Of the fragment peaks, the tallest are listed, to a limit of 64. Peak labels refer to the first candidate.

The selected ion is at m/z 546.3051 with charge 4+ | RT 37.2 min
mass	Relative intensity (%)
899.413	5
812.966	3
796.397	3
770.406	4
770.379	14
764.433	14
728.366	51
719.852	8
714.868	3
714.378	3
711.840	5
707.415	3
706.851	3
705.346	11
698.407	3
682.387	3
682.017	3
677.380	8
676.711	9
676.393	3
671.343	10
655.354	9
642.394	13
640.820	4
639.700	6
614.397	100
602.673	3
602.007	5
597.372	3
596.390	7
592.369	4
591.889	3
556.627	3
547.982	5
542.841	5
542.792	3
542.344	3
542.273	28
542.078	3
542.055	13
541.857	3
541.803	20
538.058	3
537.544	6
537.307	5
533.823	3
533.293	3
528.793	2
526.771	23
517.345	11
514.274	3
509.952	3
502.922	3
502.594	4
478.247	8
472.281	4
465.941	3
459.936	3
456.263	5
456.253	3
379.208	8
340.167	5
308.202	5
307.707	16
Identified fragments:
ion	m/z
y4	517.35
y5	614.40
y5^2	307.71
y9^2	542.34
y11^2	642.39
y13^2	764.43
y13^3	509.95
y15^3	602.01
y16^3	639.70
y17^3	682.39
b3	379.21
b4	542.27
b5	655.35
b6	770.38
b7	899.41
b11^2	671.34
b12^2	728.37
y5-H2O	596.39
y5-NH3	597.37
y9-NH3^2	533.82
y12-NH3^2	698.41
b12-NH3^2	719.85
a4	514.27
p-H2O^4	541.80
p-NH3^4	542.06
VKNN internal	456.25
Ranking:
1) HQLYIDETVKNNIPTKLR - 0.99
Chemical formula: C97H160N28O29; Monoisotopic mass: 2181.1906 Da; Mass error: +0.3 ppm; Bonds covered: 12 of 17; Order not shown by the fragments: T8-V9, K10-N11, T15-R18

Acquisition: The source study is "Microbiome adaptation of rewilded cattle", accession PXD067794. The origin of the sample is Bos taurus. Sample conditions: material: feces; setting: rewilded free-ranging herd, forest and coastal foraging; extract: microbial cell protein, in-gel tryptic digest. The protein sample was treated with trypsin for digestion. Acquisition was done on timsTOF Pro.